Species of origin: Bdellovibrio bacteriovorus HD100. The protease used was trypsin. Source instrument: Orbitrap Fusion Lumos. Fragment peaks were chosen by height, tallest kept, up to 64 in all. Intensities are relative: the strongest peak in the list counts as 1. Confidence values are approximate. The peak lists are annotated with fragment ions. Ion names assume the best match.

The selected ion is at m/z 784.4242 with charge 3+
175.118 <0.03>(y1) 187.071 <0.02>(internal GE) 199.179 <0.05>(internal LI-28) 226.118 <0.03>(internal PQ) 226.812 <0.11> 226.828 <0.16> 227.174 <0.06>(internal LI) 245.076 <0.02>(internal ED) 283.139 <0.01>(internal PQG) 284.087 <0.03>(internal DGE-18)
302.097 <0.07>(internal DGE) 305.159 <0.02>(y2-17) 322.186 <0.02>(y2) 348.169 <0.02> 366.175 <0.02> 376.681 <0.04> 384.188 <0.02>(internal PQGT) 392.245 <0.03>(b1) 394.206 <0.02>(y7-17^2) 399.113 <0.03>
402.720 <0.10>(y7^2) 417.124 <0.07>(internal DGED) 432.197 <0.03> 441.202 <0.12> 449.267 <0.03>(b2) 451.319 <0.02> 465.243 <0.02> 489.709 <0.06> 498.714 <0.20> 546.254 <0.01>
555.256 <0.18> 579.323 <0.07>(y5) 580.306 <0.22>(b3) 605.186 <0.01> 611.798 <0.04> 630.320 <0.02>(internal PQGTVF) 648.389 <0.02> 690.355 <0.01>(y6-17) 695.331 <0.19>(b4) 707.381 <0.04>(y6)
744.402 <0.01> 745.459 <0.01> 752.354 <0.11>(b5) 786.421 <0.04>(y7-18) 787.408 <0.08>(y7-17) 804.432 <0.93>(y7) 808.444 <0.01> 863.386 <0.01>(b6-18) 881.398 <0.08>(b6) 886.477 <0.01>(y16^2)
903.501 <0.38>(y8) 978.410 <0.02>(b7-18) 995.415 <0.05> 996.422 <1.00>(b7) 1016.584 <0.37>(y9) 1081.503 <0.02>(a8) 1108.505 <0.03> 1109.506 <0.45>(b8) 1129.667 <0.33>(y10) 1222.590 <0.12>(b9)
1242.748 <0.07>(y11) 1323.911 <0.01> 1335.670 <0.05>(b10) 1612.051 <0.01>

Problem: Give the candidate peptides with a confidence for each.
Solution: [+304.2071]-SGMDGEDLILIVPQGTVFR
Match confidence: confident, 99%
Also possible: -

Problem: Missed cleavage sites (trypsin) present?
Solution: The peptide contains none.

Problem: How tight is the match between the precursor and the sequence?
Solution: The error is -0.8 ppm relative to the theoretical m/z of 784.4249.

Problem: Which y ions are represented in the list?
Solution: y1, y2, y5, y6, y7, y8, y9, y10, y11 and y16.